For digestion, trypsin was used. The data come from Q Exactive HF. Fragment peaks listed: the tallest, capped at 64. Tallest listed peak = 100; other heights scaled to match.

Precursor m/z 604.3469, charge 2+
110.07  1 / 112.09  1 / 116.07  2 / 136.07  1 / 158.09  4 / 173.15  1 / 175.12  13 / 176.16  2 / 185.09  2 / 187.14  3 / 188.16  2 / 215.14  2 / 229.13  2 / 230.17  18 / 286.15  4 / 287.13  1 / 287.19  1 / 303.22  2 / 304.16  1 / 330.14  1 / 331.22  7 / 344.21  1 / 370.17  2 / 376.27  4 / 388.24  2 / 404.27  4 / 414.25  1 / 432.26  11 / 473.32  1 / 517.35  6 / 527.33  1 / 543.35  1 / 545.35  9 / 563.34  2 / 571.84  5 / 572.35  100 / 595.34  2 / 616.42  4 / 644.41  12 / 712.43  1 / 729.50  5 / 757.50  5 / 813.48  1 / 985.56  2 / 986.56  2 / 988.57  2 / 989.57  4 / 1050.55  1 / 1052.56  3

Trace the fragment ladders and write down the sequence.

The precursor ion at m/z 604.3469 carries charge 2+, so its neutral mass is 1206.679 Da.

b series read N-terminus first; origin at a proton (1.007):
b1 331.22: +330.21 = T with the terminal +229.16
b2 432.26: +101.04 = T
b3 545.35: +113.09 = L/I
b4 644.41: +99.06 = V
b5 757.50: +113.09 = L/I
What is left from the last b ion to MH+ less water: 432.18 = an unassigned stretch

From these steps alone: [+229.1629]-TTLVL(432.18 Da). I and L are not distinguished.

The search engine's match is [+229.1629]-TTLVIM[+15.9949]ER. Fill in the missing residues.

- M[+15.9949]ER: calculated 432.179, observed 432.18
Peptide mass: 1206.684 Da (calculated).

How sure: very high
Peak annotations: 572.35 -> prec-CH4SO++, 230.17 -> cleaved tag, 175.12 -> y1, 644.41 -> b4, 432.26 -> b2, 545.35 -> b3, 331.22 -> b1, 517.35 -> a3, 729.50 -> a5, 757.50 -> b5, 286.15 -> y2-H2O, 616.42 -> a4, 158.09 -> y1-NH3, 404.27 -> a2, 303.22 -> a1, 595.34 -> prec-H2O++, 414.25 -> b2-H2O, 712.43 -> y6-CH4SO, 813.48 -> y7-CH4SO, 527.33 -> b3-H2O, 304.16 -> y2, 112.09 -> imm R-NH3, 287.13 -> y2-NH3